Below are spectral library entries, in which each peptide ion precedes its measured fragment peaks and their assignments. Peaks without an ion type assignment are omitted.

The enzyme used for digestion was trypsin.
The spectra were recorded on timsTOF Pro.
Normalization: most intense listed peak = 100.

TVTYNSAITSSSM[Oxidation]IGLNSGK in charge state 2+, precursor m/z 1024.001
291.164=4 (y3)
302.168=3 (b3)
398.242=3 (int. IGLN)
575.323=7 (y6)
579.281=6 (b5)
666.302=3 (b6)
719.331=7 (b7-H2O)
737.341=6 (b7)
771.439=3 (y8-CH4SO)
833.394=4 (b8-NH3)
835.437=13 (y8)
850.433=12 (b8)
873.424=11 (y17 2+)
923.946=4 (y18 2+)
951.472=8 (b9)
1009.503=5 (y10)
1096.528=16 (y11)
1197.571=30 (y12)
1310.665=7 (y13)
1455.651=3 (b14-NH3)
1468.724=3 (y15)
2046.995=100 (precursor)
Chance of being right: 0.99

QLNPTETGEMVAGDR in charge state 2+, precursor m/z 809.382
225.121=2 (b2-NH3)
242.147=4 (b2)
338.179=2 (b3-H2O)
339.164=4 (b3-NH3)
356.191=14 (b3)
418.203=7 (y4)
436.212=3 (b4-NH3)
536.276=3 (b5-H2O)
537.263=2 (b5-NH3)
574.255=3 (y11-H2O 2+)
622.781=3 (y12-H2O 2+)
623.279=3 (y12-H2O 2+ iso1)
648.304=24 (y6)
666.303=2 (b6-NH3)
679.803=5 (y13-H2O 2+)
688.806=32 (y13 2+)
777.357=3 (y7)
784.387=8 (b7)
823.391=3 (b8-H2O)
834.376=29 (y8)
935.423=29 (y9)
1064.461=26 (y10)
1165.510=14 (y11)
1183.533=3 (b11-NH3)
1262.563=100 (y12)
1376.606=16 (y13)
1617.750=73 (precursor)
Chance of being right: 0.99

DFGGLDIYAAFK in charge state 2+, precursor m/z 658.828
235.105=31 (a2)
286.141=4 (int. GLD)
320.127=7 (b3)
365.221=5 (y3)
392.181=9 (int. DIY)
436.257=14 (y4)
462.235=7 (a5)
463.220=7 (int. DIYA)
490.229=11 (b5)
587.247=3 (b6-H2O)
599.318=36 (y5)
700.323=3 (b7-H2O)
712.404=21 (y6)
827.426=73 (y7)
940.515=11 (y8)
997.537=27 (y9)
1054.554=100 (y10)
Chance of being right: 0.99

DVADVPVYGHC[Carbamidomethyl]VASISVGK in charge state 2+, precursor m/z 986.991
286.138=2 (b3)
303.198=2 (y3)
383.153=1 (b4-H2O)
390.233=1 (y4)
401.164=20 (b4)
500.237=7 (b5)
503.323=1 (y5)
590.350=1 (y6)
696.355=1 (b7)
728.371=3 (y14-H2O 2+)
844.427=2 (y16 2+)
859.412=1 (b8)
879.934=3 (y17 2+)
880.442=4 (y17 2+ iso1)
913.939=2 (b18 2+)
920.479=1 (y9)
929.486=1 (y18 2+)
978.466=2 (precursor-NH3 2+)
1114.554=2 (y11)
1473.750=48 (y14)
1572.813=9 (y15)
1972.973=100 (precursor)
Chance of being right: 0.99